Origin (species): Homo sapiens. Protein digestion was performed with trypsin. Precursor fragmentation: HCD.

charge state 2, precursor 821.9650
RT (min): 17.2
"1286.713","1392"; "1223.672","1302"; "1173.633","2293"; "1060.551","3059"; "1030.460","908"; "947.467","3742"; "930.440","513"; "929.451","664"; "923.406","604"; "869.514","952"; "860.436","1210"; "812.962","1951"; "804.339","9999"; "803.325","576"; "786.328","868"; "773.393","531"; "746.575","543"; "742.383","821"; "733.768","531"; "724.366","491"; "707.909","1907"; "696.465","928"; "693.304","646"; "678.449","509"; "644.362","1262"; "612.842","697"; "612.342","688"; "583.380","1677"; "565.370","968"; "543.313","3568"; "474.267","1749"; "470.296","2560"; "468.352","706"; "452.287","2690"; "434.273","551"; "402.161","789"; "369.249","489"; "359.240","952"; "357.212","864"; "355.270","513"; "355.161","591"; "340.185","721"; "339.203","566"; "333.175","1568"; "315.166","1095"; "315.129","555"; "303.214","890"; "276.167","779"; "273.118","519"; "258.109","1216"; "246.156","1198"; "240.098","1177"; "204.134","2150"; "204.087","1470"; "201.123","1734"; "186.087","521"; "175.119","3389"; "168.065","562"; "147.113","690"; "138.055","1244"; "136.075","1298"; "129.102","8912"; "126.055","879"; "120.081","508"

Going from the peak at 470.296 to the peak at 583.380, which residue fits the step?
Peak-to-peak difference 113.084; matches leucine or isoleucine (L/I), residue mass 113.084.

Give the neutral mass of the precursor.
Computed: 1641.915 Da. Method: (m/z − 1.00728) × 2.

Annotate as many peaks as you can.
147.113: y1 +K, 204.134: y2 +G, 333.175: y3 +E, 543.313: y5 +PI, 644.362: y6 +T, 860.436: y8 +SE, 947.467: y9 +S, 1060.551: y10 +L, 1173.633: y11 +L, 1286.713: y12 +L, 707.909: y13²⁺ +K, 357.212: b3 +EVK, 470.296: b4 +L, 583.380: b5 +L, 696.465: b6 +L, 129.102: y1-H2O, 315.166: y3-H2O, 929.451: y9-H2O, 930.440: y9-NH3, 339.203: b3-H2O, 340.185: b3-NH3, 452.287: b4-H2O, 565.370: b5-H2O, 678.449: b6-H2O, 201.123: a2, 812.962: p-H2O²⁺, 355.270: internal-KLL, 468.352: internal-KLLL

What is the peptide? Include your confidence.
EVKLLLSSETPIEGK
Chance of being right: 99%

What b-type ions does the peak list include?
b3, b4, b5 and b6.

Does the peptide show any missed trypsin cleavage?
Cleavage was missed after K3, for a total of 1.